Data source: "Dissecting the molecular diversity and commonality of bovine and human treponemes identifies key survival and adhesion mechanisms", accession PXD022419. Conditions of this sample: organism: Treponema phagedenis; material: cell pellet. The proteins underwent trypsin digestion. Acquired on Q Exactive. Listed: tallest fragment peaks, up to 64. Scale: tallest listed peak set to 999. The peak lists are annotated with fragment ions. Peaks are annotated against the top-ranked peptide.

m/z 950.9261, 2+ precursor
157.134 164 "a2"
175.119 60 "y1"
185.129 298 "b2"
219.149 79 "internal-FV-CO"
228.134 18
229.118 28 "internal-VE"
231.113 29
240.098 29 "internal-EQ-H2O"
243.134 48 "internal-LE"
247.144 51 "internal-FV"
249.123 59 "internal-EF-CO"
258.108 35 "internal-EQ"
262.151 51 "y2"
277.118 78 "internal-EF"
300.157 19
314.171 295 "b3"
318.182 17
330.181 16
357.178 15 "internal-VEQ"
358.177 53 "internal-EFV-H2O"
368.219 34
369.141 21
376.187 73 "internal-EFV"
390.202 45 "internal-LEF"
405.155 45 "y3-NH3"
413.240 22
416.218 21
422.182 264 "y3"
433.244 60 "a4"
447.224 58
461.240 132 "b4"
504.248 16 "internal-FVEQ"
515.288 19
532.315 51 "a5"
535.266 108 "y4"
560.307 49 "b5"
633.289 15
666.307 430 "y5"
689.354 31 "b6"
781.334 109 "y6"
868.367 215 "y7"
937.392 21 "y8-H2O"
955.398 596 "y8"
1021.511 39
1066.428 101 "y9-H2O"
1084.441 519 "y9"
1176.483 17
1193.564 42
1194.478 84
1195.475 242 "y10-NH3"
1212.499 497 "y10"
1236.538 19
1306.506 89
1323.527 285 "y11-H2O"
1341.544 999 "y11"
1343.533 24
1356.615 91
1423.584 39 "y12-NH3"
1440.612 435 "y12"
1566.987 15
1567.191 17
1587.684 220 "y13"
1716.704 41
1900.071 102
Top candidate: ALEFVEQESSDMIC[+57.0215]SR
Probability: 0.99
Close rivals: none close
Molecular formula: C78H125N21O30S2 | Calculated monoisotopic mass: 1899.8343 Da | Precursor mass error: +1.8 ppm | Explained intensity: 89% | Bond coverage: 14 of 15 | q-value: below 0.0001 | Protein match: Galactokinase (galK, A0A0B7GWT2) | Residues: 318-333 | Residues whose order the peaks leave open: A1-L2